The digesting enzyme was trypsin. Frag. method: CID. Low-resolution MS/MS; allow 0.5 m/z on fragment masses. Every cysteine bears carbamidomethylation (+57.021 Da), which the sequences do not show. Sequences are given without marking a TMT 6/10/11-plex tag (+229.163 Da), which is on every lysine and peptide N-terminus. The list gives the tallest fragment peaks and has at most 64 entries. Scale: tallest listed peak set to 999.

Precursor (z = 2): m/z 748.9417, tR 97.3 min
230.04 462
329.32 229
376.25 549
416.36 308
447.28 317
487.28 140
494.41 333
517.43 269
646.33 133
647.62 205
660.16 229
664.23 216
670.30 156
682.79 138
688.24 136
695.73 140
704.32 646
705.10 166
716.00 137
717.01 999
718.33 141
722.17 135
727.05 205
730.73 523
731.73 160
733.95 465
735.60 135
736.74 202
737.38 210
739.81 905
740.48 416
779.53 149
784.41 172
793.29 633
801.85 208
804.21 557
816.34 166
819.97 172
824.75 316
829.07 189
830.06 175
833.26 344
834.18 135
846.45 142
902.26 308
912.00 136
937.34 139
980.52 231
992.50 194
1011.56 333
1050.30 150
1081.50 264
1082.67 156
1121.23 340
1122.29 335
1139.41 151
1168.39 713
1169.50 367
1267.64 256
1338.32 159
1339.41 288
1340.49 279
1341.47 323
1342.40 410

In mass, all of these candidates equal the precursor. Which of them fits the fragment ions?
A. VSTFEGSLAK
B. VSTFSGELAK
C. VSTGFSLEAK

Answer: A (VSTFEGSLAK).

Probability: 99%
Interpreted peaks: 329.32 = b1+, 376.25 = y1+, 416.36 = b2+, 447.28 = y2+, 517.43 = b3+, 646.33 = b4-H2O+, 664.23 = b4+, 704.32 = y5+, 739.81 = parent-H2O++, 793.29 = b5+, 816.34 = y6-NH3+, 833.26 = y6+, 834.18 = y6+ isotope, 937.34 = b7+, 980.52 = y7+, 1050.30 = b8+, 1081.50 = y8+, 1082.67 = y8+ isotope, 1168.39 = y9+, 1169.50 = y9+ isotope